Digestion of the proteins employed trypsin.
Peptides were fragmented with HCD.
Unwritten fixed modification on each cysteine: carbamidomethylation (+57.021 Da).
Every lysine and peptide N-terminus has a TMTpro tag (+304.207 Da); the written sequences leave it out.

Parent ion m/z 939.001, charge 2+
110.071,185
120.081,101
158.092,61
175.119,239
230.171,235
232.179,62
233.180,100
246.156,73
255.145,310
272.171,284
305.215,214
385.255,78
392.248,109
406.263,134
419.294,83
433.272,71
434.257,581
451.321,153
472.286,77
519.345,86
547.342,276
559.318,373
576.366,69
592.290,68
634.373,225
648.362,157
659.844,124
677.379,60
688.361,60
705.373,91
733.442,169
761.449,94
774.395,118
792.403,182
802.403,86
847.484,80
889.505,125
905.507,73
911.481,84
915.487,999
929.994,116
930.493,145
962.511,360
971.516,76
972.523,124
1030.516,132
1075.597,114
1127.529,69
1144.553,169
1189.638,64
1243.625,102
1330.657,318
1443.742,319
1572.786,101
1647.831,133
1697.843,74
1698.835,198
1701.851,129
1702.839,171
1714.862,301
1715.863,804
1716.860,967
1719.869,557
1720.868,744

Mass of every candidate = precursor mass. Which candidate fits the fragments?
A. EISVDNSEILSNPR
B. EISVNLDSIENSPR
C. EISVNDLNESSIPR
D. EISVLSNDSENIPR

Best fit: C
Matched b and y ions: 12 for A, 14 for B, 21 for C and 11 for D.

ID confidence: firm
Fragment ions: y1-NH3 at 158.092, y1 at 175.119, y2-NH3 at 255.145, y2 at 272.171, intact tag at 305.215, y3 at 385.255, a1 at 406.263, b1 at 434.257, y4 at 472.286, a2 at 519.345, b2 at 547.342, y5 at 559.318, b3 at 634.373, y6 at 688.361, b4 at 733.442, y7 at 802.403, b5 at 847.484, y8 at 915.487, prec-H2O 2+ at 929.994, prec-NH3 2+ at 930.493, b6 at 962.511, y9 at 1030.516, b7 at 1075.597, y10-NH3 at 1127.529, y10 at 1144.553, b8 at 1189.638, y11 at 1243.625, y12 at 1330.657, y13 at 1443.742